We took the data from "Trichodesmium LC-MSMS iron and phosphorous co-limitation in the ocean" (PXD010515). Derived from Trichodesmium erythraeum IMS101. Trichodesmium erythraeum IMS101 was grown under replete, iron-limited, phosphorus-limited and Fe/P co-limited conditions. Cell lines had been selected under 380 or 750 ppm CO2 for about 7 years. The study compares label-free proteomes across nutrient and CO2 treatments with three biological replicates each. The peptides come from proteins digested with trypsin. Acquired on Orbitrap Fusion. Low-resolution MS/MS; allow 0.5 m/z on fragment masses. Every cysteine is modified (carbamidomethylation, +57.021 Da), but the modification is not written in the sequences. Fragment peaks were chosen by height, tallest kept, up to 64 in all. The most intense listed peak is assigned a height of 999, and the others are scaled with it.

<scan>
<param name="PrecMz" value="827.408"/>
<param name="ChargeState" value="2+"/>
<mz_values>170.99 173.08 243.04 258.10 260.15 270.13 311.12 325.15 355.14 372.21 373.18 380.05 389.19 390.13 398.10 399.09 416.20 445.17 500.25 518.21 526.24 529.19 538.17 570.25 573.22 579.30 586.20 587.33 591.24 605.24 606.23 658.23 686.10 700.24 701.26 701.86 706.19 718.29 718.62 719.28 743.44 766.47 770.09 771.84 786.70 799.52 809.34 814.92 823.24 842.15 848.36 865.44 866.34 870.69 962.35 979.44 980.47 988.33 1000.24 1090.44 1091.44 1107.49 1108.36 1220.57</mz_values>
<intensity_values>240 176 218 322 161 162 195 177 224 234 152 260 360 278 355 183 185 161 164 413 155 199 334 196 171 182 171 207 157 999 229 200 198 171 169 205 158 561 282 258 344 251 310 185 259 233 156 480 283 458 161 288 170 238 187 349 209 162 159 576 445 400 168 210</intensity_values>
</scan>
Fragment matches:
258.10 → y2-NH3
260.15 → b3
389.19 → y3
416.20 → b5-H2O
500.25 → y4-H2O
518.21 → y4
529.19 → b6-H2O
605.24 → y5
606.23 → y5 isotope
658.23 → b7-NH3
718.29 → y6
848.36 → y7-NH3
865.44 → y7
866.34 → y7 isotope
979.44 → y8
980.47 → y8 isotope
1090.44 → y9-NH3
1091.44 → y9-NH3 isotope
1107.49 → y9
1108.36 → y9 isotope
1220.57 → y10
Peptide call: TGTSSIQNFLSENQK
Reliability: 99%
Modifications: none | Elemental formula: C69H112N20O27 | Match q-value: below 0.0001 | Observed mass: 1652.801 Da | Residues the ladder does not order: T1-T3, N13-K15